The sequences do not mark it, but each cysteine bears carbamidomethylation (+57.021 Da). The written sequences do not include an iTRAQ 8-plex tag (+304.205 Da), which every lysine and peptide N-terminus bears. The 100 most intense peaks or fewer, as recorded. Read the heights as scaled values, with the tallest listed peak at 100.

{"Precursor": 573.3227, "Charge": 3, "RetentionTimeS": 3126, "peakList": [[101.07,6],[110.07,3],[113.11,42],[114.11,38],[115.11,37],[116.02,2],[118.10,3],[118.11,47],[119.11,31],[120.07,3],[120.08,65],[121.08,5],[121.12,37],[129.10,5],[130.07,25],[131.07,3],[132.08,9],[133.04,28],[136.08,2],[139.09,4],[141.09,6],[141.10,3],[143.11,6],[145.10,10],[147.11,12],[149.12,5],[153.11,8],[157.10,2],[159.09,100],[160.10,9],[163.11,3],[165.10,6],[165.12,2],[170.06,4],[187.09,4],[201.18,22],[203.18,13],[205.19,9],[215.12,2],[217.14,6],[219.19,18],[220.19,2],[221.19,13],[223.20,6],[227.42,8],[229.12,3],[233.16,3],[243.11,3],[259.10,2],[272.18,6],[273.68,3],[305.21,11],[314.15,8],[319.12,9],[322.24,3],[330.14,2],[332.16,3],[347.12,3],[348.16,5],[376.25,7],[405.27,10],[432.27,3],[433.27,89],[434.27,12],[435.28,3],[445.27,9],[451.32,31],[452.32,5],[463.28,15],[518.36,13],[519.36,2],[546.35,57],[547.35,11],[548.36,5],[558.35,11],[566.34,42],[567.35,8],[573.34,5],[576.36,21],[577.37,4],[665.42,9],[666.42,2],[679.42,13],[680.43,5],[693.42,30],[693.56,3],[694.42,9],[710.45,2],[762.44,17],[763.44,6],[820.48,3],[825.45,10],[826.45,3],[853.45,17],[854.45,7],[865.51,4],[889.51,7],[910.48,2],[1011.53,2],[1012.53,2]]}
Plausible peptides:
  QLFCWIDK (50%)
  QLFCWLDK (50%)
Measured neutral mass: 1716.946 Da
Peak annotations under the best match: 451.32 -> y1 +K | 566.34 -> y2 +D | 679.42 -> y3 +I | 865.51 -> y4 +W | 433.27 -> b1 +Q | 546.35 -> b2 +L | 693.42 -> b3 +F | 853.45 -> b4 +C | 405.27 -> a1 | 518.36 -> a2 | 665.42 -> a3 | 825.45 -> a4 | 229.12 -> ID internal | 319.12 -> CW-CO internal | 347.12 -> CW internal | 101.07 -> imm Q | 133.04 -> imm C(cam) | 159.09 -> imm W | 113.11 -> reporter ion | 114.11 -> reporter ion | 115.11 -> reporter ion | 118.10 -> reporter ion | 118.11 -> reporter ion | 119.11 -> reporter ion | 121.12 -> reporter ion | 160.10 -> imm W isotope | 434.27 -> b1 isotope | 452.32 -> y1 isotope | 519.36 -> a2 isotope | 547.35 -> b2 isotope | 548.36 -> b2 2nd isotope | 567.35 -> y2 isotope | 666.42 -> a3 isotope | 680.43 -> y3 isotope | 694.42 -> b3 isotope | 826.45 -> a4 isotope | 854.45 -> b4 isotope

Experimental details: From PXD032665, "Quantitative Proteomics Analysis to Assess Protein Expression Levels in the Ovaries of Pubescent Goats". The sample was prepared from Capra hircus. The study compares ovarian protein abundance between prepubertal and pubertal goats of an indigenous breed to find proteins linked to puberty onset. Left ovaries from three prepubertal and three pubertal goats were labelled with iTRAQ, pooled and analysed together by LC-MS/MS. Conditions of this sample: strain: Anhui white goat; material: ovary; itraq mix: prepubertal and pubertal ovaries. For digestion, trypsin was used. What were the spectra measured on? Q Exactive HF.